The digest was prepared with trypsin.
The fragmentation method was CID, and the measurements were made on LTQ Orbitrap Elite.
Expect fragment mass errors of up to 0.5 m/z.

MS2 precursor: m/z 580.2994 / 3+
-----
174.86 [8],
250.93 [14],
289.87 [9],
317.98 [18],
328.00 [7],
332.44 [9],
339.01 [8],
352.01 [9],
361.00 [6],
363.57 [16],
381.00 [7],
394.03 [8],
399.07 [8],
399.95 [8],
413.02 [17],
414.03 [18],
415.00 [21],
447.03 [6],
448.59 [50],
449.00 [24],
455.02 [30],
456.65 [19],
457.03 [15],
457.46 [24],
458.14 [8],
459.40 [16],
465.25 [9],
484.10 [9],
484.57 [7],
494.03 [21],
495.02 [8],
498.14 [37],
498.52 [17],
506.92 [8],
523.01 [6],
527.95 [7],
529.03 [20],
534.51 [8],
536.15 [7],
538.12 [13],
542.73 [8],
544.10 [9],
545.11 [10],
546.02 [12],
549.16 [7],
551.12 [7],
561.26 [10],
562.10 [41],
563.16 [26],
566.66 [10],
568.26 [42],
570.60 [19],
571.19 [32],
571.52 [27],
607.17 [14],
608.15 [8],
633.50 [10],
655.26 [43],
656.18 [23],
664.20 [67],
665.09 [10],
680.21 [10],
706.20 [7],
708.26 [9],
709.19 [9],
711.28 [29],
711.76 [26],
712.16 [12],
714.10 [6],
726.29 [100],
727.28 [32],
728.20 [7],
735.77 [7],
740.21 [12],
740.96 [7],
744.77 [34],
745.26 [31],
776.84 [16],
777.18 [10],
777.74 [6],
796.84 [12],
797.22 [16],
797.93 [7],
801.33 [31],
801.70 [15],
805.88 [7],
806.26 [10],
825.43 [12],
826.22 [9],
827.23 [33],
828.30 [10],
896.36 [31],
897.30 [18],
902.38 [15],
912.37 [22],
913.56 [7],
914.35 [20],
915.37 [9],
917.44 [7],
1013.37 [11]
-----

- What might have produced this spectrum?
  1. HLENIGYSVASIHGNK | 99%

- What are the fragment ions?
  726.29 (y7), 664.20 (b6), 655.26 (y6), 568.26 (y5), 498.14 (b9-18^2+), 744.77 (y14^2+), 827.23 (b7), 727.28 (y7 isotope), 801.33 (y15^2+), 896.36 (b8-18), 455.02 (y4), 711.28 (b13^2+), 656.18 (y6 isotope), 912.37 (y9), 494.03 (b4), 914.35 (b8), 456.65 (y9^2+), 317.98 (y3), 897.30 (b8-18 isotope), 413.02 (y8^2+), 363.57 (y7^2+), 607.17 (b5), 538.12 (y10^2+), 825.43 (y8), 796.84 (b15^2+), 1013.37 (b9), 680.21 (y13^2+), 828.30 (b7 isotope), 566.66 (y11^2+), 665.09 (b6 isotope), 915.37 (b8 isotope), 708.26 (y7-18), 495.02 (b4 isotope), 542.73 (b10^2+), 913.56 (y9 isotope), 551.12 (y5-17), 735.77 (y14-18^2+)